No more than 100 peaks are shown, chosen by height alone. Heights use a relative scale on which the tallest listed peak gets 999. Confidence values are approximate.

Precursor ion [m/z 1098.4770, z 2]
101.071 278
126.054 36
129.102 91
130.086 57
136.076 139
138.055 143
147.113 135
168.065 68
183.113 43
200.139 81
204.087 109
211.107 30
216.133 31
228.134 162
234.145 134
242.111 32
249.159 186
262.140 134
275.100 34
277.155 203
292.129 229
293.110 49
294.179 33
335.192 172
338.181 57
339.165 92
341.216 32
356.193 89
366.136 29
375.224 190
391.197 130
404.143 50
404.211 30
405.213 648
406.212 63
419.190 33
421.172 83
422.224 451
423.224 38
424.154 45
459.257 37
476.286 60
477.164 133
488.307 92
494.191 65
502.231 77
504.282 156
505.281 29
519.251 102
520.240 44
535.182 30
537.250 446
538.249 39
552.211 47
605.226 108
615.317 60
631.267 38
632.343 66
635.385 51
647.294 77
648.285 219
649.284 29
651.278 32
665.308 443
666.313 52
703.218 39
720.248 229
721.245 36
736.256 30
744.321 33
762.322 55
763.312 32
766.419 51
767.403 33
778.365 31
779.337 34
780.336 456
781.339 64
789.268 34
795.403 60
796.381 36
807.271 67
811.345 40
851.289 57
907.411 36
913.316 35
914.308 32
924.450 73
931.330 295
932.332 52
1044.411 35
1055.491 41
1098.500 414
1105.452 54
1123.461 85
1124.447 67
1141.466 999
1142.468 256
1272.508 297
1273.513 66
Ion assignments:
147.11,y1+
234.15,y2+
335.19,y3+
422.22,y4+
537.25,y5+
665.31,y6+
780.34,y7+
931.33,y8+
1044.41,y9+
1141.47,y10+
1272.51,y11+
277.16,b2+
405.21,b3+
504.28,b4+
632.34,b5+
795.40,b6+
924.45,b7+
1055.49,b8+
129.10,y1-H2O+
130.09,y1-NH3+
216.13,y2-H2O+
404.21,y4-H2O+
647.29,y6-H2O+
648.29,y6-NH3+
762.32,y7-H2O+
763.31,y7-NH3+
913.32,y8-H2O+
914.31,y8-NH3+
1123.46,y10-H2O+
1124.45,y10-NH3+
615.32,b5-NH3+
907.41,b7-NH3+
249.16,a2+
476.29,a4+
767.40,a6+
200.14,internal QV-CO
228.13,internal QV
292.13,internal YQ
356.19,internal QVQ
391.20,internal YQV
421.17,internal QYE
424.15,internal YEM
477.16,internal PLC[Trioxidation]D
520.24,internal VQYE
552.21,internal QYEM
605.23,internal PLC[Trioxidation]DQ
720.25,internal PLC[Trioxidation]DQD
101.07,Imm-Q
136.08,Imm-Y
406.21,b3+ iso1
423.22,y4+ iso1
505.28,b4+ iso1
538.25,y5+ iso1
649.28,y6-NH3+ iso1
666.31,y6+ iso1
721.25,internal PLC[Trioxidation]DQD iso1
781.34,y7+ iso1
932.33,y8+ iso1
1142.47,y10+ iso1
1273.51,y11+ iso1
Ranking:
1. LYQVQYEMPLC[Trioxidation]DQDSTSK, probability 0.90
Error: -0.2 ppm
Intensity explained: 77%
Backbone bonds with an ion: 16 of 17
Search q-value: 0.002
Protein: Synaptophysin-like protein 2 (Sypl2, O89104)
Protein's organism: Mus musculus
Precursor neutral mass: 2194.939 Da

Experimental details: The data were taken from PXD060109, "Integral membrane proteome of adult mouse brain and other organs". Sample: Mus musculus. The digestion used trypsin.